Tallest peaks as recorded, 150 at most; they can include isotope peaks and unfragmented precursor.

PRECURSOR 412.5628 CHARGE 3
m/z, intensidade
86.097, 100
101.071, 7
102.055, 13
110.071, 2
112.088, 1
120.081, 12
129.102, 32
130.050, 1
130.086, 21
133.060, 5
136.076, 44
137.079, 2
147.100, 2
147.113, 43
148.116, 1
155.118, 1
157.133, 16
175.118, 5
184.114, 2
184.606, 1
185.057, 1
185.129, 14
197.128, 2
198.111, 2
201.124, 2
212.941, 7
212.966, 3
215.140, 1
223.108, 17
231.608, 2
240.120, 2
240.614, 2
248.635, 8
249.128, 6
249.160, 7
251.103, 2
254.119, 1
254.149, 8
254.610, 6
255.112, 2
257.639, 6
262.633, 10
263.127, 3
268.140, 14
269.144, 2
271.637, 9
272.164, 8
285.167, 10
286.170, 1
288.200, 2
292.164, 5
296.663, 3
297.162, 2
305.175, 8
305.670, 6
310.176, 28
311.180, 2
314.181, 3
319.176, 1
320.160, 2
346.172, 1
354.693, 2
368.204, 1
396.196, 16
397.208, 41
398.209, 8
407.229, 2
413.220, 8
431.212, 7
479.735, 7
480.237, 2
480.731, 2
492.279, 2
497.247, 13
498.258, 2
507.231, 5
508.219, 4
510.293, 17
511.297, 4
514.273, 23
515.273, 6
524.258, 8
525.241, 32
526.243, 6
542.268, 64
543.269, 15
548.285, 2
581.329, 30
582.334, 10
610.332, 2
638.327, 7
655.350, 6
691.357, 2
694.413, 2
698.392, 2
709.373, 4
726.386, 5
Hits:
1) QRQEIALSYK: 0.99
Monoisotopic mass: 1234.6670 Da
Precursor mass error: -0.3 ppm
Explained intensity: 79%
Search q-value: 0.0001
Peak annotations: 86.097: immonium L/I | 101.071: a(1) | 102.055: immonium E | 112.088: immonium R-NH3 | 129.102: y(1)-H2O | 130.086: y(1)-NH3 | 136.076: immonium Y | 137.079: immonium Y isotope | 147.113: y(1) | 148.116: y(1) isotope | 157.133: int(IA-CO) | 185.129: int(IA) | 198.111: b(3)-H2O^2+ | 201.124: int(LS) | 223.108: int(SY-CO) | 251.103: int(SY) | 262.633: b(4)-H2O^2+ | 263.127: b(4)-NH3^2+ | 268.140: b(2)-NH3 | 269.144: b(2)-NH3 isotope | 271.637: b(4)^2+ | 285.167: b(2) | 286.170: b(2) isotope | 292.164: y(2)-H2O | 310.176: y(2) | 311.180: y(2) isotope | 319.176: b(5)-H2O^2+ | 354.693: b(6)-H2O^2+ | 396.196: b(3)-NH3 | 397.208: y(3) | 398.209: y(3) isotope | 492.279: y(4)-H2O | 510.293: y(4) | 511.297: y(4) isotope | 514.273: a(4) | 515.273: a(4) isotope | 524.258: b(4)-H2O | 525.241: b(4)-NH3 | 526.243: b(4)-NH3 isotope | 542.268: b(4) | 543.269: b(4) isotope | 581.329: y(5) | 582.334: y(5) isotope | 638.327: b(5)-NH3 | 655.350: b(5) | 694.413: y(6) | 698.392: a(6) | 726.386: b(6)

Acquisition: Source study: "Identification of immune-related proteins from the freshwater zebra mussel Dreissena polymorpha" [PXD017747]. In terms of species, the sample is from Dreissena polymorpha. The protease used was trypsin. Instrument for these spectra: Q Exactive HF.